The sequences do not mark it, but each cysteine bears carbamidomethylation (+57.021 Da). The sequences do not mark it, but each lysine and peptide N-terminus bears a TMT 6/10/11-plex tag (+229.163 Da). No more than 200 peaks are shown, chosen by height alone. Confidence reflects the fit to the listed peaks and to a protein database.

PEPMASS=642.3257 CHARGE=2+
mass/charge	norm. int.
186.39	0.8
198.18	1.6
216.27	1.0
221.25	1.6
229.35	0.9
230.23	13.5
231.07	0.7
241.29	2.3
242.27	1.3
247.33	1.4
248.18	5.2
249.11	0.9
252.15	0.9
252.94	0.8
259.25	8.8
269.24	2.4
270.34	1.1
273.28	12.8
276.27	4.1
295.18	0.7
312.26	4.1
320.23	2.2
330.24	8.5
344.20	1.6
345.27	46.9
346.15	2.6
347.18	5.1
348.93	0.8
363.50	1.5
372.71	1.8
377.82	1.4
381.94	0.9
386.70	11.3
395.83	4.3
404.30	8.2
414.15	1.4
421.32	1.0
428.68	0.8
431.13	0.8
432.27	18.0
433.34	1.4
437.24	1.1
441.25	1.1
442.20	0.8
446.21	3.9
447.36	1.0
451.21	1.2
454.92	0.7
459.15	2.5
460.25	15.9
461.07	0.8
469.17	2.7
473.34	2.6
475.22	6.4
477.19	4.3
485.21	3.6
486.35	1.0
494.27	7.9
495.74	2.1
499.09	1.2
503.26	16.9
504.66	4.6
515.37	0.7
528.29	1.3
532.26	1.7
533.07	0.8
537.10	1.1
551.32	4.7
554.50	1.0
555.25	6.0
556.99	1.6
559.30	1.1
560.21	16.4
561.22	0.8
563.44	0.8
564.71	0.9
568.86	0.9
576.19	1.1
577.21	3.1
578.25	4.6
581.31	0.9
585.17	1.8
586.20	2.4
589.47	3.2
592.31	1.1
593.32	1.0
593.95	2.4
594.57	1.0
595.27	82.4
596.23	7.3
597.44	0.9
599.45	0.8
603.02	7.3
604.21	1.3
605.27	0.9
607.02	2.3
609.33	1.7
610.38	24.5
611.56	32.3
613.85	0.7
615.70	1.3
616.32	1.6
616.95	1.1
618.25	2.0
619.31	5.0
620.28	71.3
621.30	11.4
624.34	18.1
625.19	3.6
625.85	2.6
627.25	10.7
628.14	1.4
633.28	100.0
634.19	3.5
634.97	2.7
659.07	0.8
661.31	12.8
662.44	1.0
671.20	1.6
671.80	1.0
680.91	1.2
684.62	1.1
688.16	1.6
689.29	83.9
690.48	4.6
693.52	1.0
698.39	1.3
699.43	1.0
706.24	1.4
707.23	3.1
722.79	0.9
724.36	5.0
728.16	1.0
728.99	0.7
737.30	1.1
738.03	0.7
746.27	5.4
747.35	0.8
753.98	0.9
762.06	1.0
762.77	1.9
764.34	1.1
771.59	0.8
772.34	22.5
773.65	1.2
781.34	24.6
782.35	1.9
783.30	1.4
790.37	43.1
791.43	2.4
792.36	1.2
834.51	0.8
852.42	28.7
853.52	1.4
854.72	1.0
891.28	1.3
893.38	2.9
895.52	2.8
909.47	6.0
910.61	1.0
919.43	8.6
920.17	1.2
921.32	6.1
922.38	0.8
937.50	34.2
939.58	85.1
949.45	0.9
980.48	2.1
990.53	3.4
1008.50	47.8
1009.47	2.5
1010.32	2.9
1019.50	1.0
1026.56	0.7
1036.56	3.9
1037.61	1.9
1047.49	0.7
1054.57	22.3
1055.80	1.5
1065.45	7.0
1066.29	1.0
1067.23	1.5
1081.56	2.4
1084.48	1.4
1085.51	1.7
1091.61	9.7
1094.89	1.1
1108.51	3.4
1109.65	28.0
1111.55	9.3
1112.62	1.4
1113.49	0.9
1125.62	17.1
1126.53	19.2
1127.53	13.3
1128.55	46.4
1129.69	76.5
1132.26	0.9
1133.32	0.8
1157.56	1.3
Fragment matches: y2 +TR 276.27, y3 +A 347.18, y4 +F 494.27, y5 +T 595.27, y6 +Q[Deamidated] 724.36, y7 +G 781.34, y8 +A 852.42, y9 +S 939.58, b1 +D 345.27, b2 +S 432.27, b3 +A 503.26, b4 +G 560.21, b5 +Q[Deamidated] 689.29, b6 +T 790.37, b7 +F 937.50, b8 +A 1008.50, b9 +T 1109.65, y3-NH3 330.24, y4-NH3 477.19, y5-NH3 578.25, b3-H2O 485.21, b6-H2O 772.34, b7-H2O 919.43, b8-H2O 990.53, b9-H2O 1091.61, a2 404.30, a3 475.22, a5 661.31, a7 909.47, a8 980.48, a9 1081.56, precursor-H2O++ 633.28, b2 M+1 433.34, b3-H2O M+1 486.35, b4 M+1 561.22, y5 M+1 596.23, b5 M+1 690.48, y7 M+1 782.35, b6 M+1 791.43, y8 M+1 853.52, b8 M+1 1009.47
Best hit: DSAGQ[Deamidated]TFATR
Probability: 0.99
Alternative assignments: none in contention
PTMs: deamidation on Q5
Elemental formula: C51[13C]4H87N14[15N]O20
Calculated monoisotopic mass: 1282.6356 Da
Matched intensity: 54%
Bonds covered: 9 of 9
Organism: Paratrimastix pyriformis

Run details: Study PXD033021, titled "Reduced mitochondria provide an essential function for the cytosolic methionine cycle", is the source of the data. Sample organism: Paratrimastix pyriformis. Sample details: material: cells; tmt channels: differential centrifugation subcellular fractions (LOPIT). The peptides come from proteins digested with trypsin. Fragmentation: CID; instrument: Orbitrap Fusion. Fragment masses are of low resolution, good to about 0.5 m/z.